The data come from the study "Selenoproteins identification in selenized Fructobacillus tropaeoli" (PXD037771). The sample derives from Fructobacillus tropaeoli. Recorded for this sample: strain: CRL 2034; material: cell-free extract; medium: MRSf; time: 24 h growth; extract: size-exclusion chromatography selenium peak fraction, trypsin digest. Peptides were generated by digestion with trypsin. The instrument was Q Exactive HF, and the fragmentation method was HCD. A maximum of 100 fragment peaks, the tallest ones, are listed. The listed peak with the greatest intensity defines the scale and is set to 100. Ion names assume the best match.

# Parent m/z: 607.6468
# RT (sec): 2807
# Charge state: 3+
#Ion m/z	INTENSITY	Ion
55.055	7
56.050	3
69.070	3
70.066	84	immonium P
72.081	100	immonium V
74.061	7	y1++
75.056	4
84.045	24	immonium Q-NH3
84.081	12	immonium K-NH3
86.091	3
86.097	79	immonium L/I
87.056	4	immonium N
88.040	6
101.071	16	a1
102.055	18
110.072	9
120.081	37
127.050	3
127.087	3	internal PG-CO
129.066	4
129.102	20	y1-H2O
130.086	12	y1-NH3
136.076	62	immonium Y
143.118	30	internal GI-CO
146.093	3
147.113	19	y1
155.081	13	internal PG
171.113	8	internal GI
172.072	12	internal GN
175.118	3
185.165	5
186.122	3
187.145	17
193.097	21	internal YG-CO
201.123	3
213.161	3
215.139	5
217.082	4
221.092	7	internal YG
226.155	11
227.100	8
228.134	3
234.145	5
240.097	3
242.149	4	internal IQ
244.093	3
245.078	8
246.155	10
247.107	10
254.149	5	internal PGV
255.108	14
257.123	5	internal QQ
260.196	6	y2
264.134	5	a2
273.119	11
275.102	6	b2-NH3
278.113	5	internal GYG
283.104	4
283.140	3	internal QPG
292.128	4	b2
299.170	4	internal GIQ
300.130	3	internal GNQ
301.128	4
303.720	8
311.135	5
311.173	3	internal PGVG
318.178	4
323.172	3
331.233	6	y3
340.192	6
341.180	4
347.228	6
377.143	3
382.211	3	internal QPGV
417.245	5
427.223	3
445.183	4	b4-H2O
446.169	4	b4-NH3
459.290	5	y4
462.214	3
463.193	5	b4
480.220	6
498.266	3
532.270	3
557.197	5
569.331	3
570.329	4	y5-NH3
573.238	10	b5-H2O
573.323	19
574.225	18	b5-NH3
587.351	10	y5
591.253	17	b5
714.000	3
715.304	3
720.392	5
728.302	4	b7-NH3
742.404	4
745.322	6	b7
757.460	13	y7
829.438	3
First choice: QYGNQPGVGYGIQQALK
Assignment confidence: confident
Other possibilities: none in contention
Modifications: none
Elemental formula: C81H125N23O25
Monoisotopic mass: 1819.9217 Da
Intensity explained: 67%
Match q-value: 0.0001
Measured neutral mass: 1819.919 Da
Order not fixed by the main ion series: Q1-Y2, G3-N4, P6-G7, V8-Y10, G11-I12
Likely co-fragmented peptide: YHEDLGADEAFPELSK, 3+, precursor 607.62. Ions: 234.15: y2, 301.13: b2, 347.23: y3, 573.32: y5, 715.30: b6, 720.39: y6